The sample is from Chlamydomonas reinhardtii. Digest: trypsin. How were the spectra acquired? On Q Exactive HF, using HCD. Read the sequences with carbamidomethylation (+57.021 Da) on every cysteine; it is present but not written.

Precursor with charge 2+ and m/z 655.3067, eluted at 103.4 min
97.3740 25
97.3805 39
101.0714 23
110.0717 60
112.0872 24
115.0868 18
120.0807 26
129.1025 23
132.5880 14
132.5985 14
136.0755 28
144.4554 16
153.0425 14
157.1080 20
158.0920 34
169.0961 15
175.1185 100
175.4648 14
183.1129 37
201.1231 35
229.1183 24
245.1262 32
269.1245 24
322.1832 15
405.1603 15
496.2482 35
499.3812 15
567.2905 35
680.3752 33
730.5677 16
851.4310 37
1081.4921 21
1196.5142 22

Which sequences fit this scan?
LDDDGNLASFSR
P(correct): 99%

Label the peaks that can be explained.
imm(R-17) 112.0872
imm(F) 120.0807
y1-18 157.1080
y1-17 158.0920
y1 175.1185
a2 201.1231
b2 229.1183
y2-17 245.1262
y4 496.2482
y5 567.2905
y6 680.3752
y8 851.4310
y10 1081.4921
y11 1196.5142

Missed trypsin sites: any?
Missed sites: 0.

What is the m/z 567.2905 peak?
m/z 567.2905: y5, the last 5 residues (ASFSR), charge 1+.

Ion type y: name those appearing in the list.
y1, y4, y5, y6, y8, y10 and y11.